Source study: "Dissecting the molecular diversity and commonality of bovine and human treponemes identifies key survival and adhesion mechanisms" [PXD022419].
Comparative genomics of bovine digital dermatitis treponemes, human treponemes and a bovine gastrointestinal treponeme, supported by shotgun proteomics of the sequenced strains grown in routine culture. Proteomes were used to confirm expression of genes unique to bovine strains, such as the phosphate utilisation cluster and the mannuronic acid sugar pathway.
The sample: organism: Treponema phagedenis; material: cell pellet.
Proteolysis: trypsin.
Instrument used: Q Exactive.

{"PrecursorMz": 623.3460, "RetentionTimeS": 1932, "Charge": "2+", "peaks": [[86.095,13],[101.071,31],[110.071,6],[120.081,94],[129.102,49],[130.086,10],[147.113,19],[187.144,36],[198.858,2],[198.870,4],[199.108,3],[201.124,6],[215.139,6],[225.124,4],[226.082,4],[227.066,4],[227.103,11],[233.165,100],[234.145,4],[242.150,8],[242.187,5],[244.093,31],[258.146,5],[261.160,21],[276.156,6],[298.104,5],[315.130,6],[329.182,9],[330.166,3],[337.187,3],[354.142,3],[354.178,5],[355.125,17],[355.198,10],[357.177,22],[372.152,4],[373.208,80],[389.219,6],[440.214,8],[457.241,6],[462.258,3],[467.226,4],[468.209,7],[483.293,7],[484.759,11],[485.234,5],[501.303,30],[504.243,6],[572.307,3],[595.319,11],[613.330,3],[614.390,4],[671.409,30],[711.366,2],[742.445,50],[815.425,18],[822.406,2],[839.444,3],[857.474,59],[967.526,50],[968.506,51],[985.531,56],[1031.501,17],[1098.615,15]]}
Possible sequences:
1. FLQDAGLKPEK 99%
Precursor error: +0.8 ppm; Intensity explained: 81%; Cleavages seen: 10 of 10; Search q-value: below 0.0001; Order not shown by the fragments: none
Peak labels:
86.095	imm L/I
101.071	imm Q
120.081	imm F
129.102	y_1-H2O
130.086	y_1-NH3
147.113	y_1
199.108	int(PE-CO)
227.103	int(PE)
233.165	a_2
242.150	int(LQ)
242.187	int(LK)
244.093	int(QD)
258.146	y_2-H2O
261.160	b_2
276.156	y_2
315.130	int(QDA)
355.198	y_3-H2O
357.177	int(LQD)
372.152	int(QDAG)
373.208	y_3
389.219	b_3
483.293	y_4-H2O
484.759	y_9-NH3++
501.303	y_4
504.243	b_4
614.390	y_5
671.409	y_6
742.445	y_7
857.474	y_8
967.526	y_9-H2O
968.506	y_9-NH3
985.531	y_9
1098.615	y_10
Probable co-eluting peptide: TIDTPQQLDSK (2+), giving b_2 215.139, y_2 234.145, b_3 330.166, y_4 462.258, y_7 815.425, y_9 1031.501